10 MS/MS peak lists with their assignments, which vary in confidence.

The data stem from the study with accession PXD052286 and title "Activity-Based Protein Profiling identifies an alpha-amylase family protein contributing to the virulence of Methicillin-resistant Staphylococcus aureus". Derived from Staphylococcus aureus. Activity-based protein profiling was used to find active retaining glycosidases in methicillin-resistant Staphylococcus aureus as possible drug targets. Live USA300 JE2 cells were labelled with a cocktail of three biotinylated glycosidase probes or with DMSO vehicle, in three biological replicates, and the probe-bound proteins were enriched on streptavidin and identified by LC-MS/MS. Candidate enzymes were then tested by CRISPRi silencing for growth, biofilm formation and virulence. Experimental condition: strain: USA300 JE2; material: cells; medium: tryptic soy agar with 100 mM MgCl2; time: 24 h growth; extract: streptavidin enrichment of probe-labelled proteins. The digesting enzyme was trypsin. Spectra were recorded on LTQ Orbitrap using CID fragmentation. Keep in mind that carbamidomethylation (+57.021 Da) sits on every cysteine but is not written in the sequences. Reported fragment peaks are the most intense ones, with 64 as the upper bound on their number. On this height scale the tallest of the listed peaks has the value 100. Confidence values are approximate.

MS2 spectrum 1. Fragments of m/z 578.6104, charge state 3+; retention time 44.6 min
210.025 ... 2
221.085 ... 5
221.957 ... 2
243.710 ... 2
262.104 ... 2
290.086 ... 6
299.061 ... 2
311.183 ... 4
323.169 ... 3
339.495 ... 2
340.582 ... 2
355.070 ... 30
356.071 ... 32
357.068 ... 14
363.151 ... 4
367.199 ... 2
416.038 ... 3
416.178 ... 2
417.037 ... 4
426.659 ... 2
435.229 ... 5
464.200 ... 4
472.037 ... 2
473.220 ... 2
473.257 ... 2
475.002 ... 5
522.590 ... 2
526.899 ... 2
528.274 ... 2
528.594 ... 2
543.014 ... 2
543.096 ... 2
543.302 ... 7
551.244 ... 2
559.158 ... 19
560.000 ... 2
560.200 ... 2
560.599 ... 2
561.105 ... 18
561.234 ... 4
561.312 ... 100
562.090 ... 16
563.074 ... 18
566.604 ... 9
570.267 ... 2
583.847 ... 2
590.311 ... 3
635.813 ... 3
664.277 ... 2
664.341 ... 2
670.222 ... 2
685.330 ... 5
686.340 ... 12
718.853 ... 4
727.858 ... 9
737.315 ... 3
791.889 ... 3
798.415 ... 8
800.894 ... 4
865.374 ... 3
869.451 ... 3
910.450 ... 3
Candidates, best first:
- QIWEGAIAQCLTTQD - highly likely
Matched peaks:
ion	m/z
y2	262.104
y3	363.151
y4	464.200
b6	685.330
y6	737.315
b7	798.415
y7	865.374
b8	869.451

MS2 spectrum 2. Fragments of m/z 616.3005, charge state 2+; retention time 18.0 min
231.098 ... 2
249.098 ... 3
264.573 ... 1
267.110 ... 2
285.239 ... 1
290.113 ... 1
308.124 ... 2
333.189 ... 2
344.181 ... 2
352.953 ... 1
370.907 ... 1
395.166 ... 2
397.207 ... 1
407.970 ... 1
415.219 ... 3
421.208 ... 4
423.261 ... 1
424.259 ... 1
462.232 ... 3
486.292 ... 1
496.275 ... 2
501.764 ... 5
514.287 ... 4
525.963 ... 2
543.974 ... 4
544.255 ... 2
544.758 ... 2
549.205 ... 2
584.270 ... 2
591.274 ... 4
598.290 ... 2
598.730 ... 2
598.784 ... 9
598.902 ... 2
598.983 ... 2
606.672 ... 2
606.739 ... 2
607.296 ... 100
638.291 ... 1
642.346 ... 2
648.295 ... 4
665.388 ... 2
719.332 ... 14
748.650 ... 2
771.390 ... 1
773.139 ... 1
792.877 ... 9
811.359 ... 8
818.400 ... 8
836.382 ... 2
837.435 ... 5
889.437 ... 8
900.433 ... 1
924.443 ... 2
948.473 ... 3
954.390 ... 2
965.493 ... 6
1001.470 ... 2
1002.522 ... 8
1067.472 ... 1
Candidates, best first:
- EHQGDLEYLK - highly likely
Matched peaks:
ion	m/z
b2-H2O	249.098
b2	267.110
b3	395.166
y3	423.261
b5-H2O	549.205
p-H2O++	607.296
y5	665.388
y7	837.435
y8-NH3	948.473
b8-H2O	954.390
y8	965.493
b9-H2O	1067.472

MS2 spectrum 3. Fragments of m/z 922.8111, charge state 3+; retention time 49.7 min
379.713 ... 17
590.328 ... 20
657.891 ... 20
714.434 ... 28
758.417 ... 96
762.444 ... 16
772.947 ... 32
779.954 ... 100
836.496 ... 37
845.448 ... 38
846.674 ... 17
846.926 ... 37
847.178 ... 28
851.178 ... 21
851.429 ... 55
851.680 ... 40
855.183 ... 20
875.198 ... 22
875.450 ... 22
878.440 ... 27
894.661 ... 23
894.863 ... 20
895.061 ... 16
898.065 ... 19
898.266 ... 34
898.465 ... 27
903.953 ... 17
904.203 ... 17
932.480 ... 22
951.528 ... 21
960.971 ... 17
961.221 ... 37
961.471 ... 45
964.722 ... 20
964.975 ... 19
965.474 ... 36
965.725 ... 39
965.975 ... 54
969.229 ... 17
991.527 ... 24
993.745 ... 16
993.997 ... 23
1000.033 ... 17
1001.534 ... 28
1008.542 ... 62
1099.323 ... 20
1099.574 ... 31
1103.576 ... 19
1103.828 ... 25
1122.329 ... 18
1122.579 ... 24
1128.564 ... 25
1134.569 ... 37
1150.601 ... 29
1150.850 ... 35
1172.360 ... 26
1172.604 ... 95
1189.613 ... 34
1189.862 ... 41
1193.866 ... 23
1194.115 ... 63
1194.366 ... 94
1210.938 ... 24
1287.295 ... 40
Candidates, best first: not identified

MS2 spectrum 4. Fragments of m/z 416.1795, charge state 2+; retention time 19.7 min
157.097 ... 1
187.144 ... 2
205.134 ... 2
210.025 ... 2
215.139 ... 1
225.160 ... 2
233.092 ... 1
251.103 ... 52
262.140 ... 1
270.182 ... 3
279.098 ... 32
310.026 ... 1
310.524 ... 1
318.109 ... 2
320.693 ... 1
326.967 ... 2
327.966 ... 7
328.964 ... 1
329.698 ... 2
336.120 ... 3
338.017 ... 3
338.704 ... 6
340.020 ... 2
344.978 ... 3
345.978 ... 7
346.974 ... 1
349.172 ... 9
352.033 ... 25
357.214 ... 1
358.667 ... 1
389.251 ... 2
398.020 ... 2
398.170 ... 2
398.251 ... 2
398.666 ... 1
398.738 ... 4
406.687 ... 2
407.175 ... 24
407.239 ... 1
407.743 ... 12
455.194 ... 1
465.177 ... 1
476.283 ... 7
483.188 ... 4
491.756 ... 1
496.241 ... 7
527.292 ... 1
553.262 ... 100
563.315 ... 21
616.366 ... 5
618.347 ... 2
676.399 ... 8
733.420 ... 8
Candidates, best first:
- DYGFSDK - more likely than not
Matched peaks:
ion	m/z
a2	251.103
y2	262.140
b2	279.098
b3-H2O	318.109
b3	336.120
y3	349.172
y6++	358.667
p-H2O++	407.175
a4	455.194
b4-H2O	465.177
b4	483.188
y4	496.241
y5	553.262

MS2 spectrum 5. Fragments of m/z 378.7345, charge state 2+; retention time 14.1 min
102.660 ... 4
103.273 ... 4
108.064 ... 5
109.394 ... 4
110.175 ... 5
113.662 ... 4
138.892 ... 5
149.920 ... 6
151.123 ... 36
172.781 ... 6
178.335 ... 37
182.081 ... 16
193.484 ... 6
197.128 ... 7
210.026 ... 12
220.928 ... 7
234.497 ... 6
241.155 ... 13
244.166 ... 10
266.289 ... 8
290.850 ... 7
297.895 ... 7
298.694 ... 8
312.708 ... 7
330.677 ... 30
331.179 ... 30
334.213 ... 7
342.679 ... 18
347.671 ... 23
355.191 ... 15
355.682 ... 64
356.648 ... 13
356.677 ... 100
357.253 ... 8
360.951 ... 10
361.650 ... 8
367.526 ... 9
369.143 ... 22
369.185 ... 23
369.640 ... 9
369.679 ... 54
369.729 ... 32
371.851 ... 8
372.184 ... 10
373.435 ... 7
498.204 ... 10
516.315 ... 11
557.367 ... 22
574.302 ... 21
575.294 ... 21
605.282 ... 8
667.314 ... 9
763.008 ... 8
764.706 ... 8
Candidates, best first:
- AQTVIPK - less likely
Matched peaks:
ion	m/z
y2	244.166
y6-H2O++	334.213
y3	357.253
p-H2O++	369.729
y5	557.367

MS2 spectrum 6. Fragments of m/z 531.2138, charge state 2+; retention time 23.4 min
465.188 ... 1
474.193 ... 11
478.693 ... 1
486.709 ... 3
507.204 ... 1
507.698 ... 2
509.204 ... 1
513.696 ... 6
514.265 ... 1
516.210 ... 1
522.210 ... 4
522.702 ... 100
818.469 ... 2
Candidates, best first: not identified

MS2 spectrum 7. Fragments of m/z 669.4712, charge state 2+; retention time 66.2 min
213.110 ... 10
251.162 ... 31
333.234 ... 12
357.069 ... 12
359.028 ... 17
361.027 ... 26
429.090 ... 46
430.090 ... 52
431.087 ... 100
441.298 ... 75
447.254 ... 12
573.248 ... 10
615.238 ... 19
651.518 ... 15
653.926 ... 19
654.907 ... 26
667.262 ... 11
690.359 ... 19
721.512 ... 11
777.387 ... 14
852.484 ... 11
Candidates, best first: not identified

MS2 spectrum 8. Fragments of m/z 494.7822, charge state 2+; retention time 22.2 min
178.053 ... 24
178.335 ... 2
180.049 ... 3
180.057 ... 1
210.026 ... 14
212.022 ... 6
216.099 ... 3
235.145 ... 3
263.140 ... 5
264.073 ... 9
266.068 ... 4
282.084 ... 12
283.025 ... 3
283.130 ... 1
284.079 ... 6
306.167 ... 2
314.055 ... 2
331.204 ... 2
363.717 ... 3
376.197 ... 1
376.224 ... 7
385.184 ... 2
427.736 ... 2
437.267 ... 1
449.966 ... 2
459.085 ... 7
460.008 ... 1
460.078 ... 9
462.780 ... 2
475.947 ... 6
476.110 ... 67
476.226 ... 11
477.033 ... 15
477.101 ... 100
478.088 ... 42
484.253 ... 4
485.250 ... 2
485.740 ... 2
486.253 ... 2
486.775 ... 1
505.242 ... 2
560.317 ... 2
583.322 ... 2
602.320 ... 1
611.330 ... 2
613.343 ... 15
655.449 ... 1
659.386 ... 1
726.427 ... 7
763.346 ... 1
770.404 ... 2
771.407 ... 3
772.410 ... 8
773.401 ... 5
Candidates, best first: none found

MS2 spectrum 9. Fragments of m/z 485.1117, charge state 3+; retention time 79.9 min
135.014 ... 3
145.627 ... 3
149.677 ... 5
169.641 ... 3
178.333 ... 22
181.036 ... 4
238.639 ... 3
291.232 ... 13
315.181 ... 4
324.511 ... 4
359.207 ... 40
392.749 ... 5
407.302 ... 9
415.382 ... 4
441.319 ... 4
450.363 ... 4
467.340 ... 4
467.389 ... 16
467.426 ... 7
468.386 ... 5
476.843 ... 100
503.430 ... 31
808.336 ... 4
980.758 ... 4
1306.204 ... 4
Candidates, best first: no peptide assigned

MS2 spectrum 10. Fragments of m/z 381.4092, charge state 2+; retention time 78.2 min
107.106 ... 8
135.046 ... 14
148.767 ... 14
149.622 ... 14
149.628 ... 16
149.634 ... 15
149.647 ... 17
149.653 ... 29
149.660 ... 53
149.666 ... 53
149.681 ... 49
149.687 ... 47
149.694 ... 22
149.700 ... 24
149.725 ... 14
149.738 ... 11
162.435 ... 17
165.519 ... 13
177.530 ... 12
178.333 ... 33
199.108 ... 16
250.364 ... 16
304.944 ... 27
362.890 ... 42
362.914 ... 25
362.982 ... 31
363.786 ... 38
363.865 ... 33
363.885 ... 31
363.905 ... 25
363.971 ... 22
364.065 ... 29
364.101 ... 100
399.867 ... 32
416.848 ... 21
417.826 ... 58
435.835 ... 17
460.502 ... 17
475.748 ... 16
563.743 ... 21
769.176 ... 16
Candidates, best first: unidentified